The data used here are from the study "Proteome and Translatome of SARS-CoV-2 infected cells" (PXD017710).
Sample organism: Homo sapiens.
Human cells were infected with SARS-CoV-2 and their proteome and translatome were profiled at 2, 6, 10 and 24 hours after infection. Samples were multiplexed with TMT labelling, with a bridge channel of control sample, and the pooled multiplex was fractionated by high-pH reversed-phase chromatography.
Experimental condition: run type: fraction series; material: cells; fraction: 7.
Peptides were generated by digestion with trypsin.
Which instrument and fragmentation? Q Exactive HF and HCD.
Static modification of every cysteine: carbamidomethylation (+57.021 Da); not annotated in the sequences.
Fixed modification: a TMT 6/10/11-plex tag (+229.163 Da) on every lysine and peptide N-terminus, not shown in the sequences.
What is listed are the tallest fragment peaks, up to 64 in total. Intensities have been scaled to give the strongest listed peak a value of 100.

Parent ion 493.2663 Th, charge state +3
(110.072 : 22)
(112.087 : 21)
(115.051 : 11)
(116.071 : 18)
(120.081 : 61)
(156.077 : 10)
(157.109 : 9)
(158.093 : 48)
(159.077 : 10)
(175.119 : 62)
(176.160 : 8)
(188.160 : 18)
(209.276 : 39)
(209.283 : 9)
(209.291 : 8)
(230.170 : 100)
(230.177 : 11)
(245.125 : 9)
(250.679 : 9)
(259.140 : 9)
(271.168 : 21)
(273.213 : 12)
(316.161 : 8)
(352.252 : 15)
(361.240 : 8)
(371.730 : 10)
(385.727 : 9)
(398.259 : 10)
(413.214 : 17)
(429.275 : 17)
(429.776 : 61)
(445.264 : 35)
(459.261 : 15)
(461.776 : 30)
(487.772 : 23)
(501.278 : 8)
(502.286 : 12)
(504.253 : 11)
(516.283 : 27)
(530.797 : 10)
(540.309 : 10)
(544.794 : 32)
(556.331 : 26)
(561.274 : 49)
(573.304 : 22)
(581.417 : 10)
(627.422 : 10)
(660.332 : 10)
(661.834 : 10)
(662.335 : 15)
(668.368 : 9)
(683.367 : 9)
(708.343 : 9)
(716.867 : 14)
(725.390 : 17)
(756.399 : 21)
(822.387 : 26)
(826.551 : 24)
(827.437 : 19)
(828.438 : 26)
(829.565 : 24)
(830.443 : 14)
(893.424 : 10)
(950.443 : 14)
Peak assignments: y1 (175.119), y6 (504.253), y7 (561.274), y8 (708.343), y10 (822.387), y11 (893.424), y12 (950.443), b6^2+ (385.727), b7^2+ (459.261), b8^2+ (487.772), b9^2+ (516.283), b10^2+ (544.794), b11^2+ (573.304), y1-H2O (157.109), y1-NH3 (158.093), y2-NH3 (259.140), y3-NH3 (316.161), R-NH3 immonium (112.087), F immonium (120.081), intact tag (230.170)
Proposed sequence: NR[+28.0313]GAGGFGGGGGTR
Chance of being right: 85%
Calculated mass: 1476.7749 Da
Error: +1.5 ppm
Matched intensity: 44%
Organism: Homo sapiens
Order taken from the database: N1-R2, G12-T13